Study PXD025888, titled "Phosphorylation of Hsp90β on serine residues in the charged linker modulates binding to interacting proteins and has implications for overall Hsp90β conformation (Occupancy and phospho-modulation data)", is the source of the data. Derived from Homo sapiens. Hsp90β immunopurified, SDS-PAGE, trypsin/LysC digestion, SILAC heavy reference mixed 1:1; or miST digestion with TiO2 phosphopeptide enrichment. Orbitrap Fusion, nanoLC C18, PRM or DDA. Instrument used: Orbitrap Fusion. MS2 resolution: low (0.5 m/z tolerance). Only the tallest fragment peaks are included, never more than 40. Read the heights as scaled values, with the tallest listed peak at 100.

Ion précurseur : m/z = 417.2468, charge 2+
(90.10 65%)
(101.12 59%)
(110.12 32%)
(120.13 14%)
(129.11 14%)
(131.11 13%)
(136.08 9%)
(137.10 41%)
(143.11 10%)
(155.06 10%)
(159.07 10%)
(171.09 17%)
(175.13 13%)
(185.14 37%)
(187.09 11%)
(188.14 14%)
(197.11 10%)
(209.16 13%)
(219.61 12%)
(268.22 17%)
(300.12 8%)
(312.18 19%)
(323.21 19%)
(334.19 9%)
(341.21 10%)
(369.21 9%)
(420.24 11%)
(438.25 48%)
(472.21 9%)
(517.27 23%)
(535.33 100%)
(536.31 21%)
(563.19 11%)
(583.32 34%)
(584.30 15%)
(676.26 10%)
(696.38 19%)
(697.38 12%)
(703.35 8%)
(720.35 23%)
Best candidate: LGQPPGVR[Label:13C(6)15N(4)] [0.99]
Modifications: a heavy SILAC label on R8; Calculated monoisotopic mass: 832.4795 Da; Share of listed intensity explained: 38%; Protein's organism: Homo sapiens; Residues whose order the peaks leave open: G6-V7
Assigned peaks:
a2 143.11
b2 171.09
y1 185.14
y4++ 219.61
y5++ 268.22
y3-H2O 323.21
y3 341.21
y4 438.25
y5 535.33
y5 13C 536.31
y7-NH3 703.35
y7 720.35